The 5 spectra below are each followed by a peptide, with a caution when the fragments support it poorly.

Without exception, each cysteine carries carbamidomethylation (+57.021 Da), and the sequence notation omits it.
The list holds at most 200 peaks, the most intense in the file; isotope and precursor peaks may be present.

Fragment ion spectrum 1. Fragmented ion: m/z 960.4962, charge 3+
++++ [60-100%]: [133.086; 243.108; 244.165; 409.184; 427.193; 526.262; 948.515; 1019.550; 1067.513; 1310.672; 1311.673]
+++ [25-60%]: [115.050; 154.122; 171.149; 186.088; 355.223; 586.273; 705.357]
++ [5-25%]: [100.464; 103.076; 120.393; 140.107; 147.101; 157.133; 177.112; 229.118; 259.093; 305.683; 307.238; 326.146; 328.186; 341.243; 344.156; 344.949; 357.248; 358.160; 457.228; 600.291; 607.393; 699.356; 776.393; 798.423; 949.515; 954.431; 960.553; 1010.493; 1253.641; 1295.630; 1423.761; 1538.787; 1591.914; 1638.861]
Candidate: (carb)-AAGTTVVEVEEIVDIGSFAPEDIHIPK
P(correct): 90%
Share of listed intensity explained: 56%; From protein: Succinyl-CoA:3-ketoacid coenzyme A transferase 1, mitochondrial (Oxct1, Q9D0K2); Organism: Mus musculus; Neutral mass: 2878.467 Da
Interpreted peaks: y2 244.17, y3 357.25, y5 607.39, y8 948.52, y9 1019.55, y11 1253.64, y12 1310.67, y13 1423.76, y14 1538.79, b1 115.05, b2 186.09, b3 243.11, b4 344.16, b4-H2O 326.15, b5-H2O 427.19, b6-H2O 526.26, int VE 229.12, int EE 259.09, int VVE 328.19, int EVE 358.16, int VEVE 457.23, int PEDIHI 705.36, y8 M+1 949.52, y12 M+1 1311.67

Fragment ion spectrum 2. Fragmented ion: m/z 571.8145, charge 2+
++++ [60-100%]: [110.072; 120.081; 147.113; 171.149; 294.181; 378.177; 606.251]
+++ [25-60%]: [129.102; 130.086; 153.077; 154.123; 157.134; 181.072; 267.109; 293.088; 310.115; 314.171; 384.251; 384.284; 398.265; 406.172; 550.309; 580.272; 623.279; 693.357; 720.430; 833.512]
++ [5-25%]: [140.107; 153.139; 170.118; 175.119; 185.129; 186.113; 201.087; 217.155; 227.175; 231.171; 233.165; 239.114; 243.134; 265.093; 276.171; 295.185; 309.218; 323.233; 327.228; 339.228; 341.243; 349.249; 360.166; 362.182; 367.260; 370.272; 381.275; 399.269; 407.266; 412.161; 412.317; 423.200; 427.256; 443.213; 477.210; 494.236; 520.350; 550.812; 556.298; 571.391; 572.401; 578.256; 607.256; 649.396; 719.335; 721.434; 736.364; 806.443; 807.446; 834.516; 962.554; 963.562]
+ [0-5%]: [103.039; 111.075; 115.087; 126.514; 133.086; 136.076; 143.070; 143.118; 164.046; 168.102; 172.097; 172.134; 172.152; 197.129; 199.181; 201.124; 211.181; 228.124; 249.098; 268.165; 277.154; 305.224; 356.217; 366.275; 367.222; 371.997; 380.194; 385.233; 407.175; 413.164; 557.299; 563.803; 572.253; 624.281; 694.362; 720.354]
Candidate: (carb)-HELAEIIFK
P(correct): 90%
Share of listed intensity explained: 44%; From protein: Small ribosomal subunit protein uS17m (Mrps17, Q9CQE3); Organism: Mus musculus; Neutral mass: 1141.614 Da
Interpreted peaks: y1 147.11, y2 294.18, y3 407.27, y4 520.35, y5 649.40, y6 720.43, y7 833.51, y8 962.55, b1 181.07, b2 310.12, b3 423.20, b4 494.24, b5 623.28, b6 736.36, y1-H2O 129.10, y1-NH3 130.09, y2-H2O 276.17, y2-NH3 277.15, a1 153.08, int ELA 314.17, int EII 356.22, int LAEI 427.26, int ELAE 443.21, Imm-H 110.07, Imm-F 120.08, Imm-H M+1 111.08, y2 M+1 295.19, b5 M+1 624.28, y6 M+1 721.43, y7 M+1 834.52, y8 M+1 963.56

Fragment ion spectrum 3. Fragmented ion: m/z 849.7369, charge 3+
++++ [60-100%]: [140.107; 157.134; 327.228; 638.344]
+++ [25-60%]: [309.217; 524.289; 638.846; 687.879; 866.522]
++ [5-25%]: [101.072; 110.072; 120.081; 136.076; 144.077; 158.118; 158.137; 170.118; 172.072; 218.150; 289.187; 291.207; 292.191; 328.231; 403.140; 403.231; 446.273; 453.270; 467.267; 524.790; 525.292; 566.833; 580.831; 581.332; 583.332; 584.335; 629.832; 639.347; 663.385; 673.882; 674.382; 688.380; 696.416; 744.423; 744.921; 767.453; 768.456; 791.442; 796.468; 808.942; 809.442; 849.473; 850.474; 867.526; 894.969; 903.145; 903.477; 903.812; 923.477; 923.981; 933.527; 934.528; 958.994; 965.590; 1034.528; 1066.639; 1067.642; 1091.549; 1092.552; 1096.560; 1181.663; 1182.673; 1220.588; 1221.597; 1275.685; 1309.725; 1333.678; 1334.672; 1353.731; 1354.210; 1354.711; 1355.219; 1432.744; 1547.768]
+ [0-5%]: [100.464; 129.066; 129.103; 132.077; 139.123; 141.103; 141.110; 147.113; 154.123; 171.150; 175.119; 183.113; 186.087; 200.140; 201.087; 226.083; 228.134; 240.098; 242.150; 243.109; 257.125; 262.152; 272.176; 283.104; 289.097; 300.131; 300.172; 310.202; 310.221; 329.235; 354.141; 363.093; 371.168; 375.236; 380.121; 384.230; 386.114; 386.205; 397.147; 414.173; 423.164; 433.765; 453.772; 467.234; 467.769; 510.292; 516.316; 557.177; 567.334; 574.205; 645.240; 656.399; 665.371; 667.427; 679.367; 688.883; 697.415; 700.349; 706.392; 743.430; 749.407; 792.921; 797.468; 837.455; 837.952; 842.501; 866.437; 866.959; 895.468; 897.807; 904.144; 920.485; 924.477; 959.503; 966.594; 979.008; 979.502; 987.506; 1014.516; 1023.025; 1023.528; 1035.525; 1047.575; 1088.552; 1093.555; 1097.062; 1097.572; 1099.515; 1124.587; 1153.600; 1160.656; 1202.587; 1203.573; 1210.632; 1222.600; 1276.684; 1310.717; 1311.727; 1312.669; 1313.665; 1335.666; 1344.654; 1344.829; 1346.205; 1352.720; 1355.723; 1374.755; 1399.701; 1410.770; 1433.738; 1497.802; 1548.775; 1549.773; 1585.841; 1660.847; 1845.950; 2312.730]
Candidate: (carb)-QQNCQGGFSSTQDTVVALHALSR
P(correct): 80%
Neutral mass: 2546.189 Da
Interpreted peaks: y1 175.12, y2 262.15, y3 375.24, y4 446.27, y5 583.33, y6 696.42, y7 767.45, y7²⁺ 384.23, y8 866.52, y8²⁺ 433.77, y9 965.59, y10 1066.64, y11 1181.66, y12 1309.73, y13 1410.77, y14 1497.80, y14²⁺ 749.41, y15²⁺ 792.92, y17²⁺ 894.97, y18 1845.95, y18²⁺ 923.48, y19²⁺ 987.51, b1 172.07, b2 300.13, b3 414.17, b4 574.21, b2-NH3 283.10, b3-NH3 397.15, b4-NH3 557.18, a1 144.08, int QGG 243.11, int QNC 403.14, Imm-Q 101.07, Imm-H 110.07, Imm-F 120.08, y5 M+1 584.34, y6 M+1 697.42, y7 M+1 768.46, y8 M+1 867.53, y17²⁺ M+1 895.47, y18²⁺ M+1 923.98, y18²⁺ M+2 924.48, y9 M+1 966.59, y10 M+1 1067.64, y11 M+1 1182.67, y12 M+1 1310.72, y12 M+2 1311.73

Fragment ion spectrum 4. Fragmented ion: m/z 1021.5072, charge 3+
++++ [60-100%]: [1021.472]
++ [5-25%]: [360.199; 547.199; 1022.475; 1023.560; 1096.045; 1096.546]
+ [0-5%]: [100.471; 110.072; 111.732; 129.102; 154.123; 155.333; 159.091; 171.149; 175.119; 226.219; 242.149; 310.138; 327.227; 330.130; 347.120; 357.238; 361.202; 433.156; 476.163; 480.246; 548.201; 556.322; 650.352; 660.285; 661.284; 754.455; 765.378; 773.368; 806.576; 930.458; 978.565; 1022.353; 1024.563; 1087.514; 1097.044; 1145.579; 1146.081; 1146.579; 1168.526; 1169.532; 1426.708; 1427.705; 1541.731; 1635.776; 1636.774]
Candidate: (carb)-SSEEALIVPPDAVAVDCKDPGDVVPVGQR
P(correct): 40%
Neutral mass: 3061.500 Da
Interpreted peaks: y1 175.12, y3 360.20, y5 556.32, y7 754.46, y10 1023.56, y13 1426.71, y14 1541.73, y21²⁺ 1096.05, y22²⁺ 1145.58, b3 347.12, b4 476.16, b5 547.20, b6 660.29, b7 773.37, int AVA 242.15, int PPD 310.14, int EEA 330.13, int PPDAV 480.25, y3 M+1 361.20, b5 M+1 548.20, b6 M+1 661.28, y10 M+1 1024.56, y21²⁺ M+1 1096.55, y21²⁺ M+2 1097.04, y22²⁺ M+1 1146.08, y22²⁺ M+2 1146.58, y13 M+1 1427.71

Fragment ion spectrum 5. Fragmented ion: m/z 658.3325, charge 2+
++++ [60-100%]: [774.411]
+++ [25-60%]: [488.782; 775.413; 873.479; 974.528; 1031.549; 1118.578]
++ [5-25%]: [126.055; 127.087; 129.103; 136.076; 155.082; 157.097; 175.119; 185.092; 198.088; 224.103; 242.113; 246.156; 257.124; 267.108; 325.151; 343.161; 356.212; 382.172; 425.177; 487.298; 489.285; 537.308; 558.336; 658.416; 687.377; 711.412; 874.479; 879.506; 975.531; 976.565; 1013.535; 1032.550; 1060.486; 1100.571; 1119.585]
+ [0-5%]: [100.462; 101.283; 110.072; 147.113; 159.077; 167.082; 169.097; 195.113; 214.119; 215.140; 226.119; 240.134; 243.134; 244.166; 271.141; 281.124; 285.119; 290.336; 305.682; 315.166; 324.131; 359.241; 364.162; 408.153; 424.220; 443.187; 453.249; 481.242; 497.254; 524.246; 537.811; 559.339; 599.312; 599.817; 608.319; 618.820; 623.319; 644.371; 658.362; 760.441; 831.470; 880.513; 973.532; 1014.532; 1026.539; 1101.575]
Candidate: (carb)-GPSGTVSEAQLAR
P(correct): 85%
Share of listed intensity explained: 65%; From protein: Myoferlin (Myof, Q69ZN7); Organism: Mus musculus; Neutral mass: 1314.650 Da
Interpreted peaks: y1 175.12, y2 246.16, y3 359.24, y4 487.30, y5 558.34, y6 687.38, y7 774.41, y8 873.48, y9 974.53, y10 1031.55, y11 1118.58, y12²⁺ 608.32, b2 198.09, b3 285.12, b5 443.19, y10-H2O 1013.54, y11-H2O 1100.57, y12-H2O²⁺ 599.31, b3-H2O 267.11, b4-H2O 324.13, b5-H2O 425.18, b6-H2O 524.25, a3 257.12, int PS-CO 157.10, int GT 159.08, int PS-H2O 167.08, int PS 185.09, int PSG-H2O 224.10, int PSG 242.11, int PSGT 343.16, y5 M+1 559.34, y7 M+1 775.41, y8 M+1 874.48, y9 M+1 975.53, y10-H2O M+1 1014.53, y10 M+1 1032.55, y11-H2O M+1 1101.58, y11 M+1 1119.59

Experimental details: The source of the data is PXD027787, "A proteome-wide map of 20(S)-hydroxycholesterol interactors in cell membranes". Taxonomy: Mus musculus. The peptides result from digestion with trypsin. The method of fragmentation was HCD.